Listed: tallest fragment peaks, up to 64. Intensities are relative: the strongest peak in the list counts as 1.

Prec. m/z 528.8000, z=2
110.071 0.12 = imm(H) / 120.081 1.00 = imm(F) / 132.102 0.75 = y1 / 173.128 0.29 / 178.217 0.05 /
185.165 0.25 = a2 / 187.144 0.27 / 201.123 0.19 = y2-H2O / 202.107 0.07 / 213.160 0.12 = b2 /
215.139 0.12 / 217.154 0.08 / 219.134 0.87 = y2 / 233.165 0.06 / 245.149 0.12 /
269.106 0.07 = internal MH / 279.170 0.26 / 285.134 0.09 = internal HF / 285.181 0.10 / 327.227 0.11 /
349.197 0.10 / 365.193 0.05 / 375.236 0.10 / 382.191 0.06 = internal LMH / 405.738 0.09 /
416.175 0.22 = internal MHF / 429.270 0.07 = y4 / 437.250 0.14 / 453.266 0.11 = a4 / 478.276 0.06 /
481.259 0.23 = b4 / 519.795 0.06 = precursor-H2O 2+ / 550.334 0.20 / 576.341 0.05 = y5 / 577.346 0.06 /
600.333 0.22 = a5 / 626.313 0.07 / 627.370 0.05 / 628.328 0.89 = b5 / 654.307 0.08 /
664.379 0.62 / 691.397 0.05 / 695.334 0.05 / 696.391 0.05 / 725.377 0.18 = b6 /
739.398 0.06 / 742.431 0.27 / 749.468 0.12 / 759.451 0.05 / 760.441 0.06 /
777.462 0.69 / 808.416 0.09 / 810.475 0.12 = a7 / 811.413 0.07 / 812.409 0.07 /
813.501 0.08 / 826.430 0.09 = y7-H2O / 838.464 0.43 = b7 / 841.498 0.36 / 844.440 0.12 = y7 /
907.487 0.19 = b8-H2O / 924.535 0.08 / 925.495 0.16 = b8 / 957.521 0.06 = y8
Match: VLMHFPLSL (near certain, 99%)
Calculated mass: 1055.5838 Da; Precursor error: +1.6 ppm; Explained intensity: 56%; Backbone bonds with an ion: 7 of 8; Taxon: Homo sapiens; Measured neutral mass: 1055.585 Da; Residues the ladder does not order: M3-H4

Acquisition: Sampled organism(s): Homo sapiens. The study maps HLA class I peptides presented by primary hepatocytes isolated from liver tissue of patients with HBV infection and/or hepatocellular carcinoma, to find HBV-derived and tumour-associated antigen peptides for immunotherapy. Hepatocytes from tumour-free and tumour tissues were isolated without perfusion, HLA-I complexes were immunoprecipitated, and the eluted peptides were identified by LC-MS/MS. HLA-I immunoprecipitation from isolated hepatocytes; peptides eluted with 0.15% TFA, 10 kDa filtered, C18/HLB desalted; nanoLC (50 cm C18, 2 h gradient) on Orbitrap Fusion Lumos, positive mode, DDA with HCD fragmentation. Recorded for this sample: extract: HLA-I bound peptides (immunoprecipitation). These peptides were analyzed without prior protease digestion. Spectra from Orbitrap Fusion Lumos, fragmentation method HCD.